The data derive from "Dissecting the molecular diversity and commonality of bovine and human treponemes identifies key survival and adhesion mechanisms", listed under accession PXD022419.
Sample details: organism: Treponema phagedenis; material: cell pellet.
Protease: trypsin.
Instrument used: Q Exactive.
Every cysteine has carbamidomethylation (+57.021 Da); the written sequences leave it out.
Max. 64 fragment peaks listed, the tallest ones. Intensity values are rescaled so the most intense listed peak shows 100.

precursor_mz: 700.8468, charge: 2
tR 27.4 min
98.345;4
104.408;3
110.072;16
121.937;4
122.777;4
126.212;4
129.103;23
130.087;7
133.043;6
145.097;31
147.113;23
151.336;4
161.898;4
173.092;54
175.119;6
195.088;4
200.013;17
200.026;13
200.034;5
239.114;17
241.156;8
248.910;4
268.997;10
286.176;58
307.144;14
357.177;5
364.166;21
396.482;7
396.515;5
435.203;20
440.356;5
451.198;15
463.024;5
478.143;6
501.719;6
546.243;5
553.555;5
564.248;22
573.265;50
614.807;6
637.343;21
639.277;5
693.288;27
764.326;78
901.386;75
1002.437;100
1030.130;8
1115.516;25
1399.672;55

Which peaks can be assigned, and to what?
110.072 [H immonium]; 129.103 [y1-H2O]; 130.087 [y1-NH3]; 133.043 [C(cam) immonium]; 145.097 [a2]; 147.113 [y1]; 173.092 [b2]; 239.114 [TH internal]; 286.176 [b3]; 307.144 [y2]; 364.166 [y3]; 435.203 [y4]; 451.198 [y8++]; 501.719 [y9++]; 564.248 [y5]; 614.807 [y11++]; 693.288 [y6]; 764.326 [y7]; 901.386 [y8]; 1002.437 [y9]; 1115.516 [y10]

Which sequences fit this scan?
TALLTHAEEAGCK (0.99)

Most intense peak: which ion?
m/z 1002.437 corresponds to y9, i.e. the last 9 residues (THAEEAGCK), charge 1+.

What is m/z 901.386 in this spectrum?
The ion y8 accounts for m/z 901.386: the last 8 residues (HAEEAGCK), charge 1+.

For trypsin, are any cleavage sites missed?
No, none.